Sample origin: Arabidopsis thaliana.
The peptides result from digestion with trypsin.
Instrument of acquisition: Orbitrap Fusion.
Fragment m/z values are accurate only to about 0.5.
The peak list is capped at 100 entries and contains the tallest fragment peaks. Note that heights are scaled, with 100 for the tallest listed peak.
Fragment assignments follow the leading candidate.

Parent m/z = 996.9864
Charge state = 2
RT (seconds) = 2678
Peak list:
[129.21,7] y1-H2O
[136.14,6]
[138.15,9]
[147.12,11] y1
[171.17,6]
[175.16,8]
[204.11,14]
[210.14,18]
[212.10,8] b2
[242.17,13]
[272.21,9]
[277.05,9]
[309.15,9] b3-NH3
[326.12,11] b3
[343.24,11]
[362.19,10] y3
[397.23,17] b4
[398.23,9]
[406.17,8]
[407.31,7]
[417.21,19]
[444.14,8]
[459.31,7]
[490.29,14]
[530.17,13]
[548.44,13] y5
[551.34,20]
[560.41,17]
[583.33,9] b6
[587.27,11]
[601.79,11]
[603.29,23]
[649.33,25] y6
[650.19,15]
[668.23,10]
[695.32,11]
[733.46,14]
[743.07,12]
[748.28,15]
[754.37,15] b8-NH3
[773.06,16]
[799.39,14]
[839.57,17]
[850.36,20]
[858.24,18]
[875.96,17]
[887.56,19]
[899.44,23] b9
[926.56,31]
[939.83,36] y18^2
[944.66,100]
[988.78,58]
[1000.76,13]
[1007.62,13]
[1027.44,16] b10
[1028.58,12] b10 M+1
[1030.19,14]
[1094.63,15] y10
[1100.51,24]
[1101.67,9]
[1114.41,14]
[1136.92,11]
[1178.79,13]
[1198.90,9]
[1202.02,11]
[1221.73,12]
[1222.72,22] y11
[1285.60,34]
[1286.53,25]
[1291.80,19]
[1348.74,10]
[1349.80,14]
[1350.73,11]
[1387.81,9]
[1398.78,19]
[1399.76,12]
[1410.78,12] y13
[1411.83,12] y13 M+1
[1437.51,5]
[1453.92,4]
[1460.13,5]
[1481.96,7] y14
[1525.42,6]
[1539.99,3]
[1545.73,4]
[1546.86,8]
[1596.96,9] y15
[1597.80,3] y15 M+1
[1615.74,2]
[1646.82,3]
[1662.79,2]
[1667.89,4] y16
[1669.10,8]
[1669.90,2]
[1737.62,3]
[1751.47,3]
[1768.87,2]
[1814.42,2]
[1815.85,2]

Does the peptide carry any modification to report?
No, none.

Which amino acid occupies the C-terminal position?
Lysine [K].

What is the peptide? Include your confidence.
NPNADASTQQAFVTSVTNK
Certainty: firm
Other possibilities: none